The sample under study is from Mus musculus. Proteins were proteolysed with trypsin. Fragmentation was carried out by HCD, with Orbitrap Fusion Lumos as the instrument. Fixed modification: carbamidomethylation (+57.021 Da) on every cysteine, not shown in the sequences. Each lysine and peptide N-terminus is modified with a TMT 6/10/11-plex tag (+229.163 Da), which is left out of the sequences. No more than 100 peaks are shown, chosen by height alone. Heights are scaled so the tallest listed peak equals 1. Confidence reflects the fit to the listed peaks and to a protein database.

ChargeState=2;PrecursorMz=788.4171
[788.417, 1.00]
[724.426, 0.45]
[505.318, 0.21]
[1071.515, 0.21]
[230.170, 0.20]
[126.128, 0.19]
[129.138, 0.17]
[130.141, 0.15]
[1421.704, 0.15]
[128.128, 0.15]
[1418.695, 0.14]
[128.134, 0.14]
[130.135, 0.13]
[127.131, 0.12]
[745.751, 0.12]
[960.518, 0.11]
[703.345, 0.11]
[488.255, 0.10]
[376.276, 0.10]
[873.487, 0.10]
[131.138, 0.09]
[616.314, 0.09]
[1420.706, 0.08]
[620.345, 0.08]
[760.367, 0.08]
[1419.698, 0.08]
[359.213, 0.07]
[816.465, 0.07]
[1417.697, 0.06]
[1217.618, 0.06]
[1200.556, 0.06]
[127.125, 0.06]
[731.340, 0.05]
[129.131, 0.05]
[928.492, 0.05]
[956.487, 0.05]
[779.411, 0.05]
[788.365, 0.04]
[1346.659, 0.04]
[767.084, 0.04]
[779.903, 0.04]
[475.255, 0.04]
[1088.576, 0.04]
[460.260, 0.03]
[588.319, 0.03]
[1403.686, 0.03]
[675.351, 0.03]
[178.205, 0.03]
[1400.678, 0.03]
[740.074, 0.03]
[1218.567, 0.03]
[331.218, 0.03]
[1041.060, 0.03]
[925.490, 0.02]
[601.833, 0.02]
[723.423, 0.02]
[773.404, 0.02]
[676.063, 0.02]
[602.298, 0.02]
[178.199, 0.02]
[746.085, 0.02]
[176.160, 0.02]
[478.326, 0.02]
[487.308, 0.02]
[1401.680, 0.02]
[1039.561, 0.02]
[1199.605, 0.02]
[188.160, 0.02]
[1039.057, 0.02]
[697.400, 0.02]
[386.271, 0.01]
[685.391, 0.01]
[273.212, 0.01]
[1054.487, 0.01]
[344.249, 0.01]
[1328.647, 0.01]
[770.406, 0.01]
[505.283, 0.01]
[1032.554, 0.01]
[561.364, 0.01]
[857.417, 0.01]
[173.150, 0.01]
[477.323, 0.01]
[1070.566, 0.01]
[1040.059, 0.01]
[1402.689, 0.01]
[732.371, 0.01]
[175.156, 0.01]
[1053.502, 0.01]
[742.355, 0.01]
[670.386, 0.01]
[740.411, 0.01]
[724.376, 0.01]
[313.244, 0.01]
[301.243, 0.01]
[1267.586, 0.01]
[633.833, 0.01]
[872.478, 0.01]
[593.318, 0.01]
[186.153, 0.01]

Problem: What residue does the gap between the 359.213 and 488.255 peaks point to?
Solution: The residue mass of glutamate (E) is 129.043, which matches the gap of 129.042.

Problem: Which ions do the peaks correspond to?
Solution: 126.13 reporter ion, 127.13 reporter ion, 127.13 reporter ion, 128.13 reporter ion, 128.13 reporter ion, 129.13 reporter ion, 129.14 reporter ion, 130.14 reporter ion, 130.14 reporter ion, 131.14 reporter ion, 230.17 cleaved tag, 331.22 a1, 359.21 b1, 376.28 y1, 460.26 a2, 487.31 y2-18, 488.26 b2, 505.32 y2, 588.32 a3, 616.31 b3, 620.35 y3, 675.35 a4, 703.35 b4, 732.37 a5, 742.36 b5-18, 760.37 b5, 779.41 precursor-18^2, 779.90 precursor-17^2, 788.42 precursor^2, 816.47 y5, 857.42 b6, 873.49 y6, 928.49 a7, 956.49 b7, 960.52 y7, 1053.50 b8-18, 1054.49 b8-17, 1070.57 y8-18, 1071.52 b8, 1088.58 y8, 1199.61 y9-18, 1200.56 b9, 1217.62 y9

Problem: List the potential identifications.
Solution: EEQSGPVDEK, 99%

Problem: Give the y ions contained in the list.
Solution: y1, y2, y3, y5, y6, y7, y8 and y9.

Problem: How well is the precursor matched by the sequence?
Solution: From the calculated m/z, 788.4170, an error of +0.2 ppm follows.